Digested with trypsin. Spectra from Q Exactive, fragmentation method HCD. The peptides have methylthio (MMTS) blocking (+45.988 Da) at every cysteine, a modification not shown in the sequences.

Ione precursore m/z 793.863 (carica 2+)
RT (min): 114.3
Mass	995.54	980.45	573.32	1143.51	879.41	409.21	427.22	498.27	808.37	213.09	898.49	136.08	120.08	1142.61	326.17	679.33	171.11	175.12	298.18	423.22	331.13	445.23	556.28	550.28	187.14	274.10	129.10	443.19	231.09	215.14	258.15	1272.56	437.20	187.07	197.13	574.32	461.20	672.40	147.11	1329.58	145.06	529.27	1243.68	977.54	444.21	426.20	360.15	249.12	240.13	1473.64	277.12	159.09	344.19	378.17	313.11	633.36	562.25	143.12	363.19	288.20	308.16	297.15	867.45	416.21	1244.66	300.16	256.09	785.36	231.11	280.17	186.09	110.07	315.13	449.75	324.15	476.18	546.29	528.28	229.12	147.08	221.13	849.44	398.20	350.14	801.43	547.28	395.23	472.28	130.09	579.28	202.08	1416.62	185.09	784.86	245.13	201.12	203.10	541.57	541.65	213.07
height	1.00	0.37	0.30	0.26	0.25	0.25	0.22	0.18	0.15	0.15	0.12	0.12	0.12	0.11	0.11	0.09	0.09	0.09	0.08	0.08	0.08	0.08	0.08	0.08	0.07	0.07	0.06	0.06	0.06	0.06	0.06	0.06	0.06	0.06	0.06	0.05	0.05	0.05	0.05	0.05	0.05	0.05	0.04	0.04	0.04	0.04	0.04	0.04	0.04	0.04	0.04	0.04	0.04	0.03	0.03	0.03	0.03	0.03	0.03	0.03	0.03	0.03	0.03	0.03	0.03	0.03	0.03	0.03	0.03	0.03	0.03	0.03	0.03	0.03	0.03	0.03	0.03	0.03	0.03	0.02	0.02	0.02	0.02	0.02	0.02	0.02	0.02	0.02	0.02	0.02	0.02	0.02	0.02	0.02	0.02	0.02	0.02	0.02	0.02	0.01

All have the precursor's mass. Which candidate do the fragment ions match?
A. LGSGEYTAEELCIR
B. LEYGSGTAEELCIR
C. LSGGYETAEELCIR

(A)
For the b and y ions, the match counts are 16 for A, 9 for B and 13 for C.

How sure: near certain, 99%
Fragment assignments: 980.45 [y8], 1143.51 [y9], 879.41 [y7], 808.37 [y6], 136.08 [imm Y], 679.33 [y5], 171.11 [b2], 175.12 [y1], 331.13 [internal-GSGE], 550.28 [y4], 274.10 [internal-SGE], 258.15 [b3], 1272.56 [y10], 437.20 [y3], 1329.58 [y11], 444.21 [b5], 426.20 [b5-H2O], 240.13 [b3-H2O], 1473.64 [y13], 143.12 [a2], 288.20 [y2], 297.15 [b4-H2O], 416.21 [a5], 256.09 [internal-SGE-H2O], 785.36 [prec-H2O²⁺ 13C], 350.14 [internal-GEY], 202.08 [internal-GSG], 1416.62 [y12], 784.86 [prec-H2O²⁺]